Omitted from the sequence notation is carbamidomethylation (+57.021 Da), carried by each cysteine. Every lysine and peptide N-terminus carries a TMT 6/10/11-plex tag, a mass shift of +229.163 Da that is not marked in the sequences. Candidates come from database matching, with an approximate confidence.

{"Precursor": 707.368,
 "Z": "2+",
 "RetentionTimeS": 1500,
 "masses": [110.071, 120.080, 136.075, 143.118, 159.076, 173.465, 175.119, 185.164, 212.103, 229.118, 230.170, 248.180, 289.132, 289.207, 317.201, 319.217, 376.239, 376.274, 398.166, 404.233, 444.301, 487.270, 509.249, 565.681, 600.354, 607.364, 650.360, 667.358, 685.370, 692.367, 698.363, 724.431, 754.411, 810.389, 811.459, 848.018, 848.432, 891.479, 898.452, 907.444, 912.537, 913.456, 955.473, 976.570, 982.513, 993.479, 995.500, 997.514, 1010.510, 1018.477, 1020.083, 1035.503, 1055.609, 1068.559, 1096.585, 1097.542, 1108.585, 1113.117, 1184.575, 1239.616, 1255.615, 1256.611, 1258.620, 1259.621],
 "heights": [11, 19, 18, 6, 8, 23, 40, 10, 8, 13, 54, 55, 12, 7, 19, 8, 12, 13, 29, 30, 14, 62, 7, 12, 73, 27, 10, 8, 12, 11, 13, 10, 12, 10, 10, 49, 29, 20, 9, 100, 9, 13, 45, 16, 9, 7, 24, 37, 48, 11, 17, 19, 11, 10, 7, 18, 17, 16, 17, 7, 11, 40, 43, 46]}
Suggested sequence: SSPPSYFLMR (confident, 99%)
Formula: C62[13C]4H101N14[15N]O17S
Monoisotopic mass: 1412.7325 Da
Explained intensity: 29%
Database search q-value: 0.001
Source protein: Putative transcription factor (CTHT_0036900, G0S7M9)
Protein positions: 78-87
Taxon: Chaetomium thermophilum
Measured neutral mass: 1412.721 Da
Residues the ladder does not order: P4-S5
Fragment annotation: 175.119 is y1, 913.456 is y7, 1010.510 is y8, 1097.542 is y9, 317.201 is b1, 404.233 is b2, 685.370 is b5, 848.432 is b6, 995.500 is b7, 1108.585 is b8, 1239.616 is b9, 289.132 is y2-17, 993.479 is y8-17, 667.358 is b5-18, 289.207 is a1, 376.239 is a2, 698.363 is precursor-18^2+, 120.080 is immonium F, 136.075 is immonium Y, 230.170 is cleaved tag

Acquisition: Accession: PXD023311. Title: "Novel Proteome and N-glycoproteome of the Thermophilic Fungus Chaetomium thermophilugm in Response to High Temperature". Biological source: Thermochaetoides thermophila. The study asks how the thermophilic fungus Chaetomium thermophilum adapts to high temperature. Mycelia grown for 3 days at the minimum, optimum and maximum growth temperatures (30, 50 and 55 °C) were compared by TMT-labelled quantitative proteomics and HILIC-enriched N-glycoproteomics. Sample details: strain: CGMCC 3.17990; material: mycelium; medium: CCM medium; time: 3 days growth; temperature: 30, 50 and 55 °C mixed in one TMT set; fraction: 11. Digestion protease: trypsin. Setup: Q Exactive Plus, HCD.